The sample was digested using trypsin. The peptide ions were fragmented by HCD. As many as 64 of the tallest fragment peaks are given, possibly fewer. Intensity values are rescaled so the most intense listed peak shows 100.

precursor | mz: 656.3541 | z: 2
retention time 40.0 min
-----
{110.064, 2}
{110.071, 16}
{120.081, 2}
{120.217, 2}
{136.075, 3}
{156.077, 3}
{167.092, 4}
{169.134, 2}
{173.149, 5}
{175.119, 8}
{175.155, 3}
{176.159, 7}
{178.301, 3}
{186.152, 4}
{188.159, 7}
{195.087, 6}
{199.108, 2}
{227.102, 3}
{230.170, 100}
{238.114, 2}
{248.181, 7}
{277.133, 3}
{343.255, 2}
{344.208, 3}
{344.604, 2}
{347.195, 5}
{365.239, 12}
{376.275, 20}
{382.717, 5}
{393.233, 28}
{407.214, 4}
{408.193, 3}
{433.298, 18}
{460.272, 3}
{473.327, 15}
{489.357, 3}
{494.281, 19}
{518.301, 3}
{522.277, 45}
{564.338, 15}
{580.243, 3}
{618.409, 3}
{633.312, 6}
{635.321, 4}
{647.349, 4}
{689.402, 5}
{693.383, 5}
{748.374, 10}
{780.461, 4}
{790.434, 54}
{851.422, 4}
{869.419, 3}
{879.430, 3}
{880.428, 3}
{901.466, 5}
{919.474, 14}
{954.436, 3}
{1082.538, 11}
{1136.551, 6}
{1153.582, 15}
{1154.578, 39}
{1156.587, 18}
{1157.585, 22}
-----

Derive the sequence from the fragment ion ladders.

Converting the precursor at m/z 656.3541 (2+) to neutral mass gives 1310.694 Da.

y fragments, read from the C-terminus, starting with one water and one proton (19.018):
y1 376.275: +357.257 = K(+229.16)
y2 433.298: +57.023 = G
y3 564.338: +131.040 = M
y4 693.383: +129.045 = E
y5 790.434: +97.051 = P
y6 919.474: +129.040 = E
From: last y ion; to: whole peptide (MH+); difference: 392.23 = Y with the terminal +229.16

b ladder, read from the N-terminal end, beginning with a proton (1.007):
b1 393.233: +392.226 = Y with the terminal +229.16
b2 522.277: +129.044 = E
b4 748.374: +226.097 = perhaps E + P (order unknown)
Subtract the last b ion from the whole peptide (MH+, less water): 545.32 = an unread stretch

Peptide match [+229.1629]-YEPEMGK[+229.1629]; calc. mass 1310.695 Da.

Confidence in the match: very strong, 99%
Interpreted peaks:
| m/z | ion |
|---|---|
| 230.170 | whole tag |
| 790.434 | y5 |
| 522.277 | b2 |
| 393.233 | b1 |
| 376.275 | y1 |
| 494.281 | a2 |
| 433.298 | y2 |
| 564.338 | y3 |
| 919.474 | y6 |
| 365.239 | a1 |
| 748.374 | b4 |
| 901.466 | y6-H2O |
| 693.383 | y4 |
| 347.195 | y4^2 |
| 647.349 | precursor-H2O^2 |
| 227.102 | int(EP) |
| 136.075 | imm. Y |
| 199.108 | int(EP-CO) |